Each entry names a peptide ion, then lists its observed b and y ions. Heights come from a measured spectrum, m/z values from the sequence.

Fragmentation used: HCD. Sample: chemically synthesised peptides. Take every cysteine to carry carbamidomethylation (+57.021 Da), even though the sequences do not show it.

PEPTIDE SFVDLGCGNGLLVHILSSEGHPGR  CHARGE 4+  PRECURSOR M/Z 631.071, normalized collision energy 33
175.119   0.048 (y1)
235.108   1.000 (b2)
262.140   0.037 (y5^2+)
329.193   0.498 (y3)
334.176   0.164 (b3)
397.207   0.059 (y11^3+)
413.694   0.078 (y8^2+)
430.230   0.036 (y12^3+)
449.203   0.248 (b4)
466.252   0.051 (y4)
467.925   0.053 (y13^3+)
470.236   0.041 (y9^2+)
523.274   0.169 (y5)
526.778   0.064 (y10^2+)
562.287   0.055 (b5)
581.648   0.076 (y17^3+)
595.307   0.353 (y11^2+)
619.309   0.034 (b6)
634.992   0.256 (y18^3+)
644.841   0.166 (y12^2+)
652.316   0.082 (y6)
653.999   0.142 (y19^3+)
691.693   0.075 (y20^3+)
701.383   0.248 (y13^2+)
739.348   0.141 (y7)
757.926   0.084 (y14^2+)
786.436   0.331 (y15^2+)
826.380   0.359 (y8)
843.458   0.156 (y16^2+)
871.968   0.747 (y17^2+)
939.464   0.349 (y9)
951.984   0.168 (y18^2+)
980.495   0.466 (y19^2+)
1052.548   0.182 (y10)
1094.550   0.048 (y21^2+)
1189.607   0.143 (y11)
1288.676   0.050 (y12)

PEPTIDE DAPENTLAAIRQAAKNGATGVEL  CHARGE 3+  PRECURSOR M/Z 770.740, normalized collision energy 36
132.102   1.000 (y1)
187.071   0.752 (b2)
261.145   0.429 (y2)
284.124   0.247 (b3)
360.213   0.103 (y3)
518.282   0.300 (y5)
589.319   0.145 (y6)
646.341   0.157 (y7)
657.860   0.089 (y13^2+)
714.402   0.092 (y14^2+)
749.920   0.147 (y15^2+)
760.384   0.183 (y8)
785.439   0.510 (y16^2+)
841.981   0.480 (y17^2+)
888.479   0.143 (y9)
892.505   0.473 (y18^2+)
949.526   0.954 (y19^2+)
959.516   0.116 (y10)
1014.048   0.388 (y20^2+)
1062.574   0.358 (y21^2+)

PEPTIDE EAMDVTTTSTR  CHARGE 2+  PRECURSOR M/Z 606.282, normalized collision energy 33
175.119   0.094 (y1)
201.087   0.184 (b2)
363.199   0.092 (y3)
447.154   0.056 (b4)
464.246   0.108 (y4)
565.294   0.319 (y5)
666.342   1.000 (y6)
765.410   0.342 (y7)
880.437   0.575 (y8)
1011.478   0.251 (y9)
1082.515   0.081 (y10)

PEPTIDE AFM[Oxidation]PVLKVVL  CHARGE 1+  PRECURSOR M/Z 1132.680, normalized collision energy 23
366.148   0.052 (b3)
458.334   0.081 (y4)
562.269   0.089 (b5)
571.418   0.063 (y5)
675.353   0.276 (b6)
767.539   0.190 (y7)
803.448   0.166 (b7)
902.517   1.000 (b8)
1001.585   0.926 (b9)

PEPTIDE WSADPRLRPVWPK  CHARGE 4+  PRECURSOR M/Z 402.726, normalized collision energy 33
147.113   0.076 (y1)
244.166   0.113 (y2)
274.119   0.076 (b2)
313.687   0.013 (y5^2+)
345.156   0.008 (b3)
351.222   0.012 (y8^3+)
383.573   1.000 (y9^3+)
430.245   0.025 (y3)
448.279   0.009 (y7^2+)
460.183   0.063 (b4)
474.605   0.038 (y12^3+)
574.856   0.064 (y9^2+)
589.825   0.039 (b10^2+)
626.366   0.018 (y5)

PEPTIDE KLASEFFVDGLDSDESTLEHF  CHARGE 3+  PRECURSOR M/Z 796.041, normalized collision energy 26
166.086   1.000 (y1)
242.186   0.077 (b2)
303.145   0.342 (y2)
432.188   0.199 (y3)
545.272   0.166 (y4)
646.320   0.219 (y5)
676.366   0.221 (b6)
733.352   0.361 (y6)
823.435   0.494 (b7)
862.394   0.200 (y7)
922.503   0.323 (b8)
977.421   0.208 (y8)
1037.530   0.165 (b9)
1064.453   0.424 (y9)
1094.552   0.430 (b10)
1179.480   0.412 (y10)

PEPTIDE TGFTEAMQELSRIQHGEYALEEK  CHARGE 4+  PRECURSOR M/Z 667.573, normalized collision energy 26
147.113   0.031 (y1)
159.076   0.202 (b2)
203.103   0.025 (y3^2+)
276.155   0.095 (y2)
306.145   0.179 (b3)
405.198   0.013 (y3)
407.193   0.065 (b4)
536.235   0.035 (b5)
538.256   0.034 (y9^2+)
558.293   0.010 (y14^3+)
577.282   0.008 (b15^3+)
589.319   0.003 (y5)
596.290   0.005 (b16^3+)
601.307   0.015 (y15^3+)
602.286   0.012 (y10^2+)
607.272   0.024 (b6)
639.304   0.017 (b17^3+)
643.994   0.049 (y16^3+)
658.828   0.075 (y11^2+)
676.319   0.008 (b12^2+)
687.674   0.159 (y17^3+)
693.658   0.005 (b18^3+)
711.353   0.362 (y18^3+)
717.337   0.004 (b19^3+)
736.878   0.017 (y12^2+)
738.313   0.004 (b7)
752.383   0.028 (y6)
754.367   0.471 (y19^3+)
755.032   0.426 (b20^3+)
780.394   0.061 (y13^2+)
788.050   1.000 (y20^3+)
836.936   0.045 (y14^2+)
837.072   0.361 (y21^3+)
856.080   0.199 (y22^3+)
865.420   0.008 (b15^2+)
881.425   0.015 (y7)
893.931   0.008 (b16^2+)
901.458   0.084 (y15^2+)
938.447   0.055 (y8)
958.452   0.005 (b17^2+)
965.487   0.086 (y16^2+)
1031.007   0.043 (y17^2+)
1066.526   0.054 (y18^2+)
1075.502   0.039 (b19^2+)
1075.505   0.039 (y9)
1108.498   0.016 (b10)
1131.047   0.016 (y19^2+)
1132.044   0.020 (b20^2+)
1181.571   0.006 (y20^2+)
1203.564   0.007 (y10)

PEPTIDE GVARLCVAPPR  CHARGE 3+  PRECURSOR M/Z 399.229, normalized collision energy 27
157.097   0.061 (b2)
175.119   0.067 (y1)
185.116   0.029 (y3^2+)
192.621   0.002 (b4^2+)
220.634   0.009 (y4^2+)
249.163   0.001 (b5^2+)
272.172   0.039 (y2)
329.179   0.052 (b6^2+)
350.184   0.001 (y6^2+)
369.224   0.326 (y3)
378.713   0.012 (b7^2+)
384.235   0.023 (b4)
406.726   0.001 (y7^2+)
414.231   0.002 (b8^2+)
440.262   0.163 (y4)
484.777   0.045 (y8^2+)
497.319   0.015 (b5)
511.284   0.004 (b10^2+)
520.295   1.000 (y9^2+)
539.330   0.062 (y5)
569.829   0.004 (y10^2+)
657.350   0.097 (b6)
699.361   0.011 (y6)
756.419   0.057 (b7)
812.445   0.011 (y7)
827.456   0.007 (b8)

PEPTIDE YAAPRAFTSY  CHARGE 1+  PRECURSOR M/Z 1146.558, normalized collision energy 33
235.108   0.046 (b2)
269.113   0.017 (y2)
306.145   0.047 (b3)
559.299   0.204 (b5)
630.336   0.059 (b6)
777.404   0.042 (b7)
841.420   0.199 (y7)
878.452   0.047 (b8)
912.457   0.056 (y8)
965.484   0.110 (b9)
983.495   1.000 (y9)

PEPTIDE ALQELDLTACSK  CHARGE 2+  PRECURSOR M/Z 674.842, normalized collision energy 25
147.113   0.030 (y1)
185.128   0.323 (b2)
234.145   0.110 (y2)
313.187   0.371 (b3)
394.175   0.211 (y3)
442.230   0.367 (b4)
454.231   0.032 (y8^2+)
465.213   0.348 (y4)
555.314   0.171 (b5)
566.260   0.546 (y5)
582.782   0.690 (y10^2+)
639.324   0.099 (y11^2+)
670.341   0.111 (b6)
679.344   0.357 (y6)
783.425   0.068 (b7)
794.371   1.000 (y7)
884.472   0.047 (b8)
907.455   0.688 (y8)
955.509   0.017 (b9)
1036.498   0.889 (y9)
1115.540   0.010 (b10)
1164.557   0.338 (y10)
1202.572   0.007 (b11)

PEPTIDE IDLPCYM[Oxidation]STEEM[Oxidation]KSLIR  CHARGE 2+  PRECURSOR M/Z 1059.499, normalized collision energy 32
175.119   0.250 (y1)
229.118   0.197 (b2)
288.203   0.061 (y2)
342.202   0.076 (b3)
401.287   0.073 (y3)
488.319   0.156 (y4)
599.286   0.040 (b5)
605.311   0.049 (y10^2+)
616.414   0.086 (y5)
760.360   0.070 (y12^2+)
763.449   0.069 (y6)
840.375   0.073 (y13^2+)
888.902   1.000 (y14^2+)
892.492   0.093 (y7)
945.444   0.258 (y15^2+)
1021.535   0.068 (y8)
1122.582   0.134 (y9)
1209.614   0.275 (y10)
1356.650   0.089 (y11)
1519.713   0.084 (y12)
1679.744   0.033 (y13)
1776.797   0.083 (y14)

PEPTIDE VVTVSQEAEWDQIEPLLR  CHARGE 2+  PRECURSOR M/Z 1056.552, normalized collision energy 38
175.119   0.504 (y1)
199.144   0.481 (b2)
288.203   0.078 (y2)
300.192   0.290 (b3)
498.340   1.000 (y4)
627.382   0.352 (y5)
740.466   0.087 (y6)
868.525   0.333 (y7)
983.552   0.282 (y8)
1169.631   0.304 (y9)
1298.674   0.075 (y10)
1369.711   0.299 (y11)
1498.754   0.075 (y12)
1713.844   0.074 (y14)

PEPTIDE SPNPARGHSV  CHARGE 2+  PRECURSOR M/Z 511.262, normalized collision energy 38
185.092   0.204 (b2)
205.118   0.067 (y2)
342.177   0.038 (y3)
362.198   0.082 (y7^2+)
409.207   0.046 (b8^2+)
467.746   0.060 (y9^2+)
555.300   0.040 (y5)
626.337   0.072 (y6)
723.390   1.000 (y7)
837.433   0.371 (y8)